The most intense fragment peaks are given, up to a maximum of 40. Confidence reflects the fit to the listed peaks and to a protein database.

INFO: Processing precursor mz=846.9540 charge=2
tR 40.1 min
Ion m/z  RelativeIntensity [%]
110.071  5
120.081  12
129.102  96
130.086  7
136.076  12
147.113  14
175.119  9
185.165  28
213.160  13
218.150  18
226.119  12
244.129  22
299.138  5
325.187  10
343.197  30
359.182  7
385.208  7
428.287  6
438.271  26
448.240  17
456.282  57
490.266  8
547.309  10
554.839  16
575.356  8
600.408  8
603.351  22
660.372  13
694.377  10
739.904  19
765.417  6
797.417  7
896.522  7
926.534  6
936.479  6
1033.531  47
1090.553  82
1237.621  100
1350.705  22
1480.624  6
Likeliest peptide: VDKIFGPGNAFVTEAK [99%]
Modifications: none
Chemical formula: C78H121N19O23
Monoisotopic mass: 1691.8883 Da
Error: +3.1 ppm
Matched intensity: 82%
Bond coverage: 13 of 15
Measured neutral mass: 1691.893 Da
Order taken from the database: G8-N9, T13-E14
Assigned peaks: y1 147.113, y2 218.150, y4 448.240, y5 547.309, y6 694.377, y7 765.417, y9 936.479, y10 1033.531, y11 1090.553, y12 1237.621, y13 1350.705, y14^2+ 739.904, y15^2+ 797.417, b3 343.197, b4 456.282, b5 603.351, b6 660.372, y1-H2O 129.102, y1-NH3 130.086, b3-H2O 325.187, b4-H2O 438.271, a4 428.287, a5 575.356, internal DK 244.129, F immonium 120.081

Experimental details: Digested with trypsin. The peptide ions were fragmented by HCD; the mass spectrometer was Orbitrap Exploris 480.